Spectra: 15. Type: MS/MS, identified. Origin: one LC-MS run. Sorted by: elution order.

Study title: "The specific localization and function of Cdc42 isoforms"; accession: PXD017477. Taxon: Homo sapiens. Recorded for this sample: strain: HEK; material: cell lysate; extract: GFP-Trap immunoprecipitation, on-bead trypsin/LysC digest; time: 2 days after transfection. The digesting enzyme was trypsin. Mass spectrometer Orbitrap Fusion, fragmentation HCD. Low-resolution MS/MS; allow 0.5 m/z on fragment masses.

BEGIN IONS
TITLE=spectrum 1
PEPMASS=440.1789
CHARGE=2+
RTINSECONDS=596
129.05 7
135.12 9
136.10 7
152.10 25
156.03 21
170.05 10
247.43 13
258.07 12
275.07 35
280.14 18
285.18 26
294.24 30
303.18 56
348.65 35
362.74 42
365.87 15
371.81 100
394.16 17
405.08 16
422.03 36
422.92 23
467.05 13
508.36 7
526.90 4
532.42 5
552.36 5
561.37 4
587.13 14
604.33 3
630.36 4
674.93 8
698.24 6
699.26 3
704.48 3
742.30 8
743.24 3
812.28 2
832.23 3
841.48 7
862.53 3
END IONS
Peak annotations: {"405.08": "y3+", "258.07": "b2+", "371.81": "b3+", "129.05": "y1-H2O+", "587.13": "b5-NH3+"}
Top hit: EQNCEEK, probability 0.90
Measured neutral mass: 878.343 Da

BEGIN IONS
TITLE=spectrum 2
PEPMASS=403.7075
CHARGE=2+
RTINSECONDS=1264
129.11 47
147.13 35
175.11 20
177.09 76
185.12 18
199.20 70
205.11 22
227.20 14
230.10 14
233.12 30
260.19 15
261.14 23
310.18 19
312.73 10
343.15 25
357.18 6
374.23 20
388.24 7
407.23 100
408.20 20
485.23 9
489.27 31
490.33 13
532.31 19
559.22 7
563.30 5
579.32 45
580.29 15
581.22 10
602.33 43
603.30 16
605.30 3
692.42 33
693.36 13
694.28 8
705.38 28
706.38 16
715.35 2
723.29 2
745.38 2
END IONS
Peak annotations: {"147.13": "y1+", "260.19": "y2+", "374.23": "y3+", "489.27": "y4+", "602.33": "y5+", "705.38": "y6+", "205.11": "b2+", "129.11": "y1-H2O+", "357.18": "y3-NH3+", "177.09": "a2+", "490.33": "y4+ iso1", "603.30": "y5+ iso1", "706.38": "y6+ iso1"}
Top hit: TCLDNLK, probability 0.90
Measured neutral mass: 805.400 Da

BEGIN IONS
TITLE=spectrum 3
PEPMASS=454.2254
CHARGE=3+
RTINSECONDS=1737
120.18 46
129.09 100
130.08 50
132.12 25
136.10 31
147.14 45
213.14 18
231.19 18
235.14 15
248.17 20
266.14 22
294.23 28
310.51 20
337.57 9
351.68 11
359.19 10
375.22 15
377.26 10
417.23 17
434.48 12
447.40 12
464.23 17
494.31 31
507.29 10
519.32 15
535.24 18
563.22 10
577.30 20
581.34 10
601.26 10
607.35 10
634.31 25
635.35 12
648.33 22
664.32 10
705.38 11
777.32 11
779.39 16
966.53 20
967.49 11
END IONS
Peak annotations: {"147.14": "y1+", "248.17": "y2+", "377.26": "y3+", "464.23": "y4+", "577.30": "y5+", "705.38": "y6+", "129.09": "y1-H2O+", "359.19": "y3-H2O+", "213.14": "b2-H2O+", "231.19": "b2+ or y2-NH3+", "120.18": "imm(F)", "136.10": "imm(Y)"}
Top hit: ETDFYKLSETK, probability 0.99
Formula: C61H93N13O22 | Measured neutral mass: 1359.654 Da

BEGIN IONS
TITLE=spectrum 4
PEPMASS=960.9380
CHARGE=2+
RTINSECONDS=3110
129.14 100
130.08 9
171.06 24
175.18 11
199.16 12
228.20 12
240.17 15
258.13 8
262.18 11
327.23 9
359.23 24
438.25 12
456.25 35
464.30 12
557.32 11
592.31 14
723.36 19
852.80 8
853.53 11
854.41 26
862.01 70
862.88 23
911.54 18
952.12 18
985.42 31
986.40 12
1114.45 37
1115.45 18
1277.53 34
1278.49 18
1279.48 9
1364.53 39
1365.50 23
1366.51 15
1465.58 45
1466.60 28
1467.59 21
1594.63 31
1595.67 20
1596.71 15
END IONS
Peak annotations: {"175.18": "y1+", "262.18": "y2+", "464.30": "y4+", "592.31": "y5+", "723.36": "y6+", "854.41": "y7+", "985.42": "y8+", "1114.45": "y9+", "1277.53": "y10+", "1364.53": "y11+", "1465.58": "y12+", "1594.63": "y13+", "862.01": "y14++", "911.54": "y15++", "199.16": "b2+", "327.23": "b3+", "456.25": "b4+", "557.32": "b5+", "438.25": "b4-H2O+", "171.06": "a2+", "952.12": "precursor-H2O++", "986.40": "y8+ iso1", "1115.45": "y9+ iso1", "1278.49": "y10+ iso1", "1365.50": "y11+ iso1", "1466.60": "y12+ iso1", "1595.67": "y13+ iso1"}
Top hit: VVKETSYEMMMQCVSR, probability 0.90
Measured neutral mass: 1919.861 Da

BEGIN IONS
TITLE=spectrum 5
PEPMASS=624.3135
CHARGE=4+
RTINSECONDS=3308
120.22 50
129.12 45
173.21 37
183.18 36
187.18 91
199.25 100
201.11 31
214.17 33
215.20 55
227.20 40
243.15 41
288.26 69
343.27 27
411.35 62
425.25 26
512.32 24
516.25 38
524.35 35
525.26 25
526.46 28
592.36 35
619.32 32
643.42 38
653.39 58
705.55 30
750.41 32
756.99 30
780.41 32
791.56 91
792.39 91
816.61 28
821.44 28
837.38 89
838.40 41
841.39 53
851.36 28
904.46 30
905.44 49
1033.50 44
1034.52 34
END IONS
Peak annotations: {"619.32": "y5+", "750.41": "y6+", "837.38": "y7+", "526.46": "y9++", "792.39": "y15++", "841.39": "y16++", "905.44": "y17++", "756.99": "y21+++", "227.20": "b2+", "129.12": "y1-H2O+", "199.25": "a2+", "120.22": "imm(F)", "838.40": "y7+ iso1"}
Top hit: LLELCNKPVDGSSSTLSMSTHFK, probability 0.90
Measured neutral mass: 2493.225 Da

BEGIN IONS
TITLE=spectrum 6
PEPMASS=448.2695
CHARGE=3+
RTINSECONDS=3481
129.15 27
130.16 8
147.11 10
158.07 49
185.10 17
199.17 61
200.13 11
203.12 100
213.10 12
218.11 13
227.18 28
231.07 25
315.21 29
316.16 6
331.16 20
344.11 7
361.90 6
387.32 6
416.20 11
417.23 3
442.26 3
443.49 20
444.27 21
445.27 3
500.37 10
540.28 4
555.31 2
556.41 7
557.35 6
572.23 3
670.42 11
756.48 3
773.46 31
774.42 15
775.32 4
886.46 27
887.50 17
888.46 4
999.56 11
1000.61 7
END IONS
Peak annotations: {"147.11": "y1+", "218.11": "y2+", "315.21": "y3+", "158.07": "y3++", "556.41": "y5+", "670.42": "y6+", "773.46": "y7+", "387.32": "y7++", "886.46": "y8+", "999.56": "y9+", "500.37": "y9++", "231.07": "b2+", "344.11": "b3+", "129.15": "y1-H2O+", "756.48": "y7-NH3+", "213.10": "b2-H2O+", "203.12": "a2+", "443.49": "y4+ or y8++", "774.42": "y7+ iso1", "887.50": "y8+ iso1", "1000.61": "y9+ iso1"}
Top hit: MVILLCNLKPAK, probability 0.90
Measured neutral mass: 1341.787 Da

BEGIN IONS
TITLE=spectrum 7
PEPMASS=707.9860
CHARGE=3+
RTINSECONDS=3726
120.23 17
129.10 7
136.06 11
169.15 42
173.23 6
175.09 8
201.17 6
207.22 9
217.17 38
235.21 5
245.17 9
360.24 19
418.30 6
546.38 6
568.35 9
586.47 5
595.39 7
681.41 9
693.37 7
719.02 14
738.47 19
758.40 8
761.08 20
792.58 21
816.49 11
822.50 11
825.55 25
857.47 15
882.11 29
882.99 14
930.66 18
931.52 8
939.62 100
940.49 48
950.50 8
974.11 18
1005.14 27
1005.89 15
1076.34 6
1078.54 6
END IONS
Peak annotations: {"175.09": "y1+", "595.39": "y4+", "758.40": "y5+", "761.08": "y12++", "825.55": "y13++", "882.11": "y14++", "939.62": "y15++", "1005.14": "y16++", "245.17": "b2+", "360.24": "b3+", "792.58": "b7+", "816.49": "y13-H2O++", "217.17": "a2+", "136.06": "imm(Y)"}
Top hit: LMDLECSRDGLMYEQYR, probability 0.90
Measured neutral mass: 2120.936 Da

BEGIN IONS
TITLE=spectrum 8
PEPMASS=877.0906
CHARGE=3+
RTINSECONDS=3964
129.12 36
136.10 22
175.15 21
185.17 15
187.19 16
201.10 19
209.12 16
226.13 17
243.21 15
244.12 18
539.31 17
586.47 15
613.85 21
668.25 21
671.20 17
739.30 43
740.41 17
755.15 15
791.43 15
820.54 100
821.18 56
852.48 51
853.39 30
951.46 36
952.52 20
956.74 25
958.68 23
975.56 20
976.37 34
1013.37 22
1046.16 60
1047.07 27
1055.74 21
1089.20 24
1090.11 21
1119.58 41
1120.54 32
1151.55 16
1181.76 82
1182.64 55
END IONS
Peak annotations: {"175.15": "y1+", "668.25": "y5+", "739.30": "y6+", "852.48": "y7+", "951.46": "y8+", "1119.58": "y10+", "1181.76": "y22++", "820.54": "y23+++", "539.31": "b6+ or y4+", "1046.16": "y19++ or b21++", "740.41": "y6+ iso1", "853.39": "y7+ iso1", "952.52": "y8+ iso1", "1120.54": "y10+ iso1"}
Top hit: IGPPSSPSATDKEENPAVLAENCFR, probability 0.90
Measured neutral mass: 2628.250 Da

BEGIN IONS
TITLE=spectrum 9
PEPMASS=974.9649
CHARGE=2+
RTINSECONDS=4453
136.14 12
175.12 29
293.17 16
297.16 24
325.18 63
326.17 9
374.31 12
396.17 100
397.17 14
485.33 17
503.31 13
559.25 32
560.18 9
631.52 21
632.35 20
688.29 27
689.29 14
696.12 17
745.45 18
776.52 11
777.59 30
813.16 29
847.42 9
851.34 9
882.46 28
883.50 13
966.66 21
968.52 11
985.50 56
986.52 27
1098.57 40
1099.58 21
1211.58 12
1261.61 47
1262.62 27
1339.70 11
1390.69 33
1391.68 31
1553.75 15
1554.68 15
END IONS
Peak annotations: {"175.12": "y1+", "374.31": "y3+", "503.31": "y4+", "632.35": "y5+", "745.45": "y6+", "882.46": "y7+", "985.50": "y8+", "1098.57": "y9+", "1261.61": "y10+", "631.52": "y10++", "1390.69": "y11+", "696.12": "y11++", "1553.75": "y12+", "777.59": "y12++", "813.16": "y13++", "325.18": "b3+", "396.17": "b4+", "559.25": "b5+", "688.29": "b6+", "851.34": "b7+", "485.33": "y4-H2O+", "968.52": "y8-NH3+", "297.16": "a3+", "136.14": "imm(Y)", "397.17": "b4+ iso1", "560.18": "b5+ iso1", "689.29": "b6+ iso1", "883.50": "y7+ iso1", "986.52": "y8+ iso1", "1099.58": "y9+ iso1", "1262.62": "y10+ iso1", "1391.68": "y11+ iso1", "1554.68": "y12+ iso1"}
Top hit: [-17.0265]-QNVAYEYLCHLEEAKR, probability 0.90
Measured neutral mass: 1947.915 Da

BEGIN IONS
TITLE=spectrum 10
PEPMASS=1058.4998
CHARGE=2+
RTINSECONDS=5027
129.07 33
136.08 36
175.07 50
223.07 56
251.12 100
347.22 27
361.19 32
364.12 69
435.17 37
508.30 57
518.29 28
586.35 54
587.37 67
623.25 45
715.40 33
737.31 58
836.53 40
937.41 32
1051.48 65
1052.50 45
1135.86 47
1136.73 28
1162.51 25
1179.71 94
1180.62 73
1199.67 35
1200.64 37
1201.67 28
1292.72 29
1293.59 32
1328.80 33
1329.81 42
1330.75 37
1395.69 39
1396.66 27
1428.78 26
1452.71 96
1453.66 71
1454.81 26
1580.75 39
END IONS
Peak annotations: {"175.07": "y1+", "361.19": "y2+", "508.30": "y3+", "623.25": "y4+", "737.31": "y5+", "836.53": "y6+", "1051.48": "y8+", "1179.71": "y9+", "1292.72": "y10+", "1395.69": "y11+", "1452.71": "y12+", "1580.75": "y13+", "251.12": "b2+", "364.12": "b3+", "435.17": "b4+", "347.22": "b3-NH3+", "518.29": "b5-H2O+", "223.07": "a2+", "937.41": "b9+ or y7+", "1162.51": "b11-NH3+ or y9-NH3+", "136.08": "imm(Y)", "1052.50": "y8+ iso1", "1180.62": "y9+ iso1", "1396.66": "y11+ iso1", "1453.66": "y12+ iso1"}
Top hit: SYIATQGCLQNTVNDFWR, probability 0.90
Measured neutral mass: 2114.985 Da

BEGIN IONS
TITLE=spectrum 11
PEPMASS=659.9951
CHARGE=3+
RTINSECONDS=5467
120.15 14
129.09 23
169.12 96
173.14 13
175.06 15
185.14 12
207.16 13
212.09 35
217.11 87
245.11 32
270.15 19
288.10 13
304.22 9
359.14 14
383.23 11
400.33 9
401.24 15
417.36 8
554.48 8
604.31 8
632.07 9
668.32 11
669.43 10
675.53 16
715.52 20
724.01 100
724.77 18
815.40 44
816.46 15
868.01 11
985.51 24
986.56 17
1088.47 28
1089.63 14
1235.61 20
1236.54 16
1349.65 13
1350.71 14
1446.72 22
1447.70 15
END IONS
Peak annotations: {"175.06": "y1+", "304.22": "y2+", "417.36": "y3+", "554.48": "y4+", "668.32": "y5+", "815.40": "y6+", "985.51": "y8+", "1088.47": "y9+", "1235.61": "y10+", "1349.65": "y11+", "675.53": "y11++", "1446.72": "y12+", "724.01": "y12++", "245.11": "b2+", "401.24": "b4-H2O+", "217.11": "a2+", "120.15": "imm(F)", "816.46": "y6+ iso1", "986.56": "y8+ iso1", "1089.63": "y9+ iso1", "1236.54": "y10+ iso1", "1447.70": "y12+ iso1"}
Top hit: LMSSLPNFCGIFNHLER, probability 0.90
Measured neutral mass: 1976.963 Da

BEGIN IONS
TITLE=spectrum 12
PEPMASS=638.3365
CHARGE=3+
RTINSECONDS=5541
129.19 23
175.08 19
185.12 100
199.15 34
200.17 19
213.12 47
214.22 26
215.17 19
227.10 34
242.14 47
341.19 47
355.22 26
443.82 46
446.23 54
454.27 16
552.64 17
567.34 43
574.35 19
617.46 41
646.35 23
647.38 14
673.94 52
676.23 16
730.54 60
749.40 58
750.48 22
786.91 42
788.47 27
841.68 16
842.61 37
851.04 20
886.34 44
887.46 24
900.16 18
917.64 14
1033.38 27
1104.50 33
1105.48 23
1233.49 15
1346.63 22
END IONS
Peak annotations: {"175.08": "y1+", "446.23": "y4+", "646.35": "y6+", "749.40": "y7+", "886.34": "y8+", "443.82": "y8++", "1033.38": "y9+", "1104.50": "y10+", "552.64": "y10++", "1233.49": "y11+", "617.46": "y11++", "1346.63": "y12+", "673.94": "y12++", "730.54": "y13++", "786.91": "y14++", "851.04": "y15++", "213.12": "b2+", "341.19": "b3+", "454.27": "b4+", "567.34": "b5+", "185.12": "a2+", "750.48": "y7+ iso1", "887.46": "y8+ iso1", "1105.48": "y10+ iso1"}
Top hit: VLQLLLEAFHCAEPSSR, probability 0.90
Measured neutral mass: 1911.988 Da

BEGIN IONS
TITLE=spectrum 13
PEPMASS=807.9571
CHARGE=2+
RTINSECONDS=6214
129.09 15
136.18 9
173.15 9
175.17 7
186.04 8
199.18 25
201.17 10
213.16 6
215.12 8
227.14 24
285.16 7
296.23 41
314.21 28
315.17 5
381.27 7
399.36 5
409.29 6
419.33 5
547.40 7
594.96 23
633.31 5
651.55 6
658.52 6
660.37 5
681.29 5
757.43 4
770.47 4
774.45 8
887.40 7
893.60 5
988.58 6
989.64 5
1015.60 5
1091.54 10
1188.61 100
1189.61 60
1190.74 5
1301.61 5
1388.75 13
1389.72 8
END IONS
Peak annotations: {"175.17": "y1+", "419.33": "y3+", "547.40": "y4+", "660.37": "y5+", "774.45": "y6+", "887.40": "y7+", "988.58": "y8+", "1091.54": "y9+", "1188.61": "y10+", "594.96": "y10++", "1301.61": "y11+", "651.55": "y11++", "1388.75": "y12+", "227.14": "b2+", "314.21": "b3+", "757.43": "y6-NH3+", "296.23": "b3-H2O+", "409.29": "b4-H2O+", "199.18": "a2+", "399.36": "a4+", "1189.61": "y10+ iso1", "1389.72": "y12+ iso1"}
Top hit: LLSLPCTLNLQLMR, probability 0.90
Measured neutral mass: 1613.900 Da

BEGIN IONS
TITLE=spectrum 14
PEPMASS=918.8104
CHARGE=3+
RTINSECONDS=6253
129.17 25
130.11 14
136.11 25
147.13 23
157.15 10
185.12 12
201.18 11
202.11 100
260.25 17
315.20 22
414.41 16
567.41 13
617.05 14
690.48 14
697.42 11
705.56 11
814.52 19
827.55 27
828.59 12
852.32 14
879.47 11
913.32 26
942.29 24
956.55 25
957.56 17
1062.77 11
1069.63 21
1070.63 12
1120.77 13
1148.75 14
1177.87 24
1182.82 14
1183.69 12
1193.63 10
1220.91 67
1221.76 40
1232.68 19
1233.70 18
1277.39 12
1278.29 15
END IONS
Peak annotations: {"147.13": "y1+", "260.25": "y2+", "690.48": "y6+", "827.55": "y7+", "414.41": "y7++", "956.55": "y8+", "1069.63": "y9+", "1232.68": "y10+", "617.05": "y10++", "942.29": "y16++", "1062.77": "y18++", "1220.91": "y21++", "814.52": "y21+++", "1277.39": "y22++", "202.11": "b2+", "315.20": "b3+", "1193.63": "b11+", "705.56": "b13++", "129.17": "y1-H2O+", "185.12": "b2-NH3+", "1182.82": "b21-H2O++", "136.11": "imm(Y)", "828.59": "y7+ iso1", "957.56": "y8+ iso1", "1070.63": "y9+ iso1", "1233.70": "y10+ iso1"}
Top hit: SNISNDQLHALLCIYLEHTESILK, probability 0.90
Measured neutral mass: 2753.409 Da

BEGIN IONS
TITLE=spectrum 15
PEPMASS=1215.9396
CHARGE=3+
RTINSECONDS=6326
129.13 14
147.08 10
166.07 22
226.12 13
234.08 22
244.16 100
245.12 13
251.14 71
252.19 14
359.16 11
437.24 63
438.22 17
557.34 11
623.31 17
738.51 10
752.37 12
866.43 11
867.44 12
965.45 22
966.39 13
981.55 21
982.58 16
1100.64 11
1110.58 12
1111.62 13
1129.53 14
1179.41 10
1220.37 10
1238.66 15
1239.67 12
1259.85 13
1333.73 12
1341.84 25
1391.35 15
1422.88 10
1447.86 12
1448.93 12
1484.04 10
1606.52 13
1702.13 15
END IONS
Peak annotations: {"147.08": "y1+", "244.16": "y2+", "359.16": "y3+", "557.34": "y5+", "981.55": "y9+", "1110.58": "y10+", "1238.66": "y11+", "1422.88": "y13+", "1447.86": "y26++", "251.14": "b2+", "437.24": "b3+", "623.31": "b4+", "752.37": "b5+", "866.43": "b6+", "965.45": "b7+", "1702.13": "b29++", "129.13": "y1-H2O+", "226.12": "y2-H2O+", "867.44": "y8-NH3+", "234.08": "b2-NH3+", "1259.85": "y23++ or b21-H2O++", "438.22": "b3+ iso1", "966.39": "b7+ iso1", "982.58": "y9+ iso1", "1239.67": "y11+ iso1"}
Top hit: IHWWENVYGFDMSCIKDVAIKEPLVDVVDPK, probability 0.90
Measured neutral mass: 3644.797 Da